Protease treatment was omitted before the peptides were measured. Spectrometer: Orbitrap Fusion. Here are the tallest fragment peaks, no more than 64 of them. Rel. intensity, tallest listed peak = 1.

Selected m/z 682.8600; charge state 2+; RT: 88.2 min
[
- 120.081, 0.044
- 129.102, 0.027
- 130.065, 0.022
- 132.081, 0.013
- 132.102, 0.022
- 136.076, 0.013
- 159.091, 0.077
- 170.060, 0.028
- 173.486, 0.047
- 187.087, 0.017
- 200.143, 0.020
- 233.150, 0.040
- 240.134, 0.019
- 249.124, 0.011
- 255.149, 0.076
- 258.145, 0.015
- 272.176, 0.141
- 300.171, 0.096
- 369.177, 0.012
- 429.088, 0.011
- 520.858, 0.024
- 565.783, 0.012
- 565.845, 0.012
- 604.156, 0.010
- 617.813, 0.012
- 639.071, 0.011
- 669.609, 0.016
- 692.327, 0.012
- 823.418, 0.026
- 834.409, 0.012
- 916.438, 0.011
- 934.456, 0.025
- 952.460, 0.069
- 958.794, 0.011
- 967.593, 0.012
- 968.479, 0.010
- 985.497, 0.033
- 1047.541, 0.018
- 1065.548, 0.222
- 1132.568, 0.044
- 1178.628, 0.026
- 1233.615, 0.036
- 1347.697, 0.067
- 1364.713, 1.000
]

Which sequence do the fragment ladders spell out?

Precursor at m/z 682.8600 and 2+, hence neutral mass 1363.705 Da.

Starting from water plus a proton (19.018), the y series reads from the C-terminus:
y1 132.102: +113.084 = L/I
y2 233.150: +101.048 = T
y? 823.418: +590.268 = a gap, left open
y? 952.460: +129.042 = E
y? 1065.548: +113.088 = L/I
y? 1178.628: +113.080 = L/I
Remainder from the last y ion to MH+: 186.08 = W

The b ladder begins at 1.007 (a proton) and is read from the N-terminus:
b2 300.171: +299.164 = possibly L/I + W
b? 985.497: +685.326 = a gap, left open
b? 1132.568: +147.071 = F
b? 1233.615: +101.047 = T
From the final b ion to the full peptide (MH+, water subtracted): 113.09 = L/I

The complement of y 823.418 lies 443.19 from b 985.497: a gap, left open

Sequence with mass gaps: WLLE[443.19 Da]FTL. I and L are not distinguished.

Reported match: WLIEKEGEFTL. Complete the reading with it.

The gap of 443.19 is KEGE, calculated 443.202.
Total: 1363.702 Da calculated, 1363.705 Da from the precursor.

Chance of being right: 99%
Assigned peaks: immonium F (120.081), y1 (132.102), immonium W (159.091), y2 (233.150), a2 (272.176), b2 (300.171), y7 (823.418), y8-H2O (934.456), y8 (952.460), b8-NH3 (968.479), b8 (985.497), y9-H2O (1047.541), y9 (1065.548), b9 (1132.568), y10 (1178.628), b10 (1233.615), precursor (1364.713)